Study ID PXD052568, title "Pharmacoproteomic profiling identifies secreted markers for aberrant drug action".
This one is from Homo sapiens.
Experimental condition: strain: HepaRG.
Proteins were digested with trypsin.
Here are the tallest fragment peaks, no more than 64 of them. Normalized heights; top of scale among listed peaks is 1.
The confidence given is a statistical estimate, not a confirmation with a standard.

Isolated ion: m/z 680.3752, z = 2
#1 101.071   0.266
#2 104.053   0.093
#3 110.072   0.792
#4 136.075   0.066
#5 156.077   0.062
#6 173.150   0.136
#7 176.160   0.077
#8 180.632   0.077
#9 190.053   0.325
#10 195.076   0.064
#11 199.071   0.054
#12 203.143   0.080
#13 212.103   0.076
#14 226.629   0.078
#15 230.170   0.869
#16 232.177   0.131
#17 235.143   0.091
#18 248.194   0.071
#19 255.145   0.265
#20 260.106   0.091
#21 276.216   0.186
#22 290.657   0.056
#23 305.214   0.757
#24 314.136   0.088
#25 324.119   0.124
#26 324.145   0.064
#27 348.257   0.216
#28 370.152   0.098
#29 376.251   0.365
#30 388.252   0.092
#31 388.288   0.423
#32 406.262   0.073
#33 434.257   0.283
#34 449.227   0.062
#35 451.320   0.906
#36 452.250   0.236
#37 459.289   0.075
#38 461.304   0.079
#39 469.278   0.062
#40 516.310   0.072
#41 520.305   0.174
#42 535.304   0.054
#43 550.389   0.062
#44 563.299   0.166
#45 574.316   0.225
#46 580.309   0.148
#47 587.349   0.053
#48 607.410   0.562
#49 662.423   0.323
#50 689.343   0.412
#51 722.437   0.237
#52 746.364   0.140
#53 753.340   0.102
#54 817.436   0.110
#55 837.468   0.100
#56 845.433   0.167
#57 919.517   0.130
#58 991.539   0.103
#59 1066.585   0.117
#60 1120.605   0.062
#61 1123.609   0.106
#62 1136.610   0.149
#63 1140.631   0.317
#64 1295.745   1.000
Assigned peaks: 104.053 imm. M, 305.214 tag ion, 348.257 a1, 376.251 b1, 451.320 y1, 459.289 b2-CH4SO, 550.389 y2, 574.316 b3-CH4SO, 607.410 y3, 689.343 b4-CH4SO, 722.437 y4, 746.364 b5-CH4SO, 753.340 b4, 837.468 y5, 845.433 b6-CH4SO
Best candidate: [TMTpro]-AM[Oxidation]DDGVK[TMTpro], probability 0.99
Mods: a TMTpro tag on the N-terminus, oxidation on M2 and a TMTpro tag on K7
Formula: C45[13C]14H100N10[15N]4O19S
Monoisotopic mass: 1358.7361 Da
Explained intensity: 34%
Cleavages seen: 6 of 6
Protein: Sorting nexin-9 (SNX9, Q9Y5X1)
Residues: 408-414
Taxon: Homo sapiens
Neutral mass: 1358.736 Da
Order taken from the database: none